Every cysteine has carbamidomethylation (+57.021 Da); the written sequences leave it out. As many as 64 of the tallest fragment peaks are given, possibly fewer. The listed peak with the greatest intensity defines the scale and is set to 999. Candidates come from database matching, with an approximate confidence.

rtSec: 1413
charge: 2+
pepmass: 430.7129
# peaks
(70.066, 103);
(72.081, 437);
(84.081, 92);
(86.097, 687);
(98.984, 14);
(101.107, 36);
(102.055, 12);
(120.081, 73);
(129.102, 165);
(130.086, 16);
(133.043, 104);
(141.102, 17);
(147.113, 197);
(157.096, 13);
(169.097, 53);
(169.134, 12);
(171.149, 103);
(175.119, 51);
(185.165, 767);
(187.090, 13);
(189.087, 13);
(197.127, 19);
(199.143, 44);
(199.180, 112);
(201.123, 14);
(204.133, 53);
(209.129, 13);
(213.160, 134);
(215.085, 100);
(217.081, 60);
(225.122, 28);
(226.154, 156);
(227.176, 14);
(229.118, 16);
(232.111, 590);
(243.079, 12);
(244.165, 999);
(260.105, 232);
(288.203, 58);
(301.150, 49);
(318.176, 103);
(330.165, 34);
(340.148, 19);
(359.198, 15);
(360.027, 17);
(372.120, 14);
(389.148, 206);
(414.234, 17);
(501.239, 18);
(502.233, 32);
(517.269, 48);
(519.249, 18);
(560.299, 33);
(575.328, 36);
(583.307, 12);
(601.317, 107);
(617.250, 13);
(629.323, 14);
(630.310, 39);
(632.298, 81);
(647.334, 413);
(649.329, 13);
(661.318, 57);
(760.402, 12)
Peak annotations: y_1 147.11, y_2 244.17, y_5 601.32, b_2 260.11, b_3 389.15, b_4 502.23, y_1-H2O 129.10, y_1-NH3 130.09, y_2-H2O 226.15, y_5-H2O 583.31, a_1 133.04, a_2 232.11, int. VE-CO 201.12, int. VE 229.12, P immonium 70.07, V immonium 72.08, K-NH3 immonium 84.08, L/I immonium 86.10, K immonium 101.11, E immonium 102.06
Ranking:
* CVEIDPK 0.99
Modifications: only the fixed ones | Elemental formula: C36H61N9O13S | Monoisotopic mass: 859.4110 Da | Share of listed intensity explained: 60% | Cleavages seen: 5 of 6 | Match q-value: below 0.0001 | Protein: Stress-induced-phosphoprotein 1 (100119701, A0A7M7G5E0) | Organism: Nasonia vitripennis | Residues the ladder does not order: C1-V2

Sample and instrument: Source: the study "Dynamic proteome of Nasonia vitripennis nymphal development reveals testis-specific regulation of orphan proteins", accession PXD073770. Taxonomy: Nasonia vitripennis. enzyme=trypsin. Spectra were acquired on Q Exactive HF.